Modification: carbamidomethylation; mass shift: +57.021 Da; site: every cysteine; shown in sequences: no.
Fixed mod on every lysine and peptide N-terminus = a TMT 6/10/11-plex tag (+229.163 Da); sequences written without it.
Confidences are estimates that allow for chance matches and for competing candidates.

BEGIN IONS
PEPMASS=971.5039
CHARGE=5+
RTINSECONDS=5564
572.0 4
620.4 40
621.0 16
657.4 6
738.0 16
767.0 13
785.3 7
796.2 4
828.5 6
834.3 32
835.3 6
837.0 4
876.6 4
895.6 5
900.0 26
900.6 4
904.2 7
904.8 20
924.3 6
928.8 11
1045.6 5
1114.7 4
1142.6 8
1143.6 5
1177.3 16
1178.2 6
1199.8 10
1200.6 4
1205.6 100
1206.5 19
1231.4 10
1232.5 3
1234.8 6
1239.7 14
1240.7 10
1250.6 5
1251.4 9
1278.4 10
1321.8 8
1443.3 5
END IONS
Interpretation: EKPKEVAENQQN[Deamidated]QSSDPEEEKGSQPPPAAESQSSLR (doubtful) or EKPKEVAEN[Deamidated]QQNQSSDPEEEKGSQPPPAAESQSSLR (doubtful) or EKPKEVAENQQNQSSDPEEEKGSQPPPAAESQSSLR at M+1 (doubtful) or EKPKEVAENQQNQ[Deamidated]SSDPEEEKGSQPPPAAESQSSLR (doubtful)
Precursor neutral mass: 4852.483 Da
Ion assignments, assuming the first: 572.0 y11^2, 620.4 y12^2, 924.3 y24^3, 1045.6 y10, 1142.6 y11, 1143.6 y11 13C, 1177.3 y20^2, 1205.6 b24^3, 1234.8 y21^2, 1239.7 y12, 1240.7 y12 13C, 1251.4 b16^2, 1278.4 y22^2, 1321.8 y23^2, 1443.3 y25^2

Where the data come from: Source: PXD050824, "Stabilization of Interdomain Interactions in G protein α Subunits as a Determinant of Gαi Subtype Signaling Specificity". Organism: Homo sapiens. Proteins were cut into peptides with trypsin. MS/MS on Orbitrap Fusion, fragmentation by CID. MS2 resolution: low (0.5 m/z tolerance).